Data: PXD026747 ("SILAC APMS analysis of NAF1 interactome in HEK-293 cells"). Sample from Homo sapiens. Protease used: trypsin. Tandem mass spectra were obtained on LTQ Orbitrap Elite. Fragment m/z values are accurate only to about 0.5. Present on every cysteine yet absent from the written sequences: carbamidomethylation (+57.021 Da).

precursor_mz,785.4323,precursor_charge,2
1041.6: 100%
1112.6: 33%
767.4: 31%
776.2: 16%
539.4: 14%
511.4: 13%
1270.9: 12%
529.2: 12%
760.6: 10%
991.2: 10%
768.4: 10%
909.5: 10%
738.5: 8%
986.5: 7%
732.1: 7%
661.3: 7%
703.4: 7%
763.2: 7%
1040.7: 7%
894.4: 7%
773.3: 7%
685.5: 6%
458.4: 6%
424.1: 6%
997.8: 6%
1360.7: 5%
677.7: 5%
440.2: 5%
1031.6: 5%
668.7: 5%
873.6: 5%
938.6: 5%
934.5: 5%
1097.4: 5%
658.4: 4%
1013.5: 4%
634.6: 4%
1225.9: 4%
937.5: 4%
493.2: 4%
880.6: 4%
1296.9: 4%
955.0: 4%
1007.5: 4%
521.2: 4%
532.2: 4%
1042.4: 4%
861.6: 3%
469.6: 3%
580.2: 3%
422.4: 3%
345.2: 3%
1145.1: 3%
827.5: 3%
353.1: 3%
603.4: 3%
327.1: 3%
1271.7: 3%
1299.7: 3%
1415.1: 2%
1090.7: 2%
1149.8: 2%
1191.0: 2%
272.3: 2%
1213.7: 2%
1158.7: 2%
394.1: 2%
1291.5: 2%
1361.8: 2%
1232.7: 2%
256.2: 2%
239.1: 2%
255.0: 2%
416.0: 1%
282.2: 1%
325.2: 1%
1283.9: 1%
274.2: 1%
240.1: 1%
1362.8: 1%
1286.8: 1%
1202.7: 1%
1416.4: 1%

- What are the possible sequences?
  SSVALAPALVETYSR[+6.0201]
Estimated probability: 0.99

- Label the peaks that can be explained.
  327.1 → b_4-H2O
345.2 → b_4
440.2 → b_5-H2O
458.4 → b_5
511.4 → b_6-H2O
529.2 → b_6
532.2 → y_4
661.3 → y_5
760.6 → y_6
776.2 → precursor-H2O^2+
873.6 → y_7
909.5 → b_10
1041.6 → y_9
1042.4 → y_9 iso1
1112.6 → y_10
1225.9 → y_11

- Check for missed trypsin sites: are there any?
  The peptide contains none.

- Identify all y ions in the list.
  y4, y5, y6, y7, y9, y10 and y11.

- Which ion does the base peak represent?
  m/z 1041.6, ion y_9, the last 9 residues (PALVETYSR), charge 1+.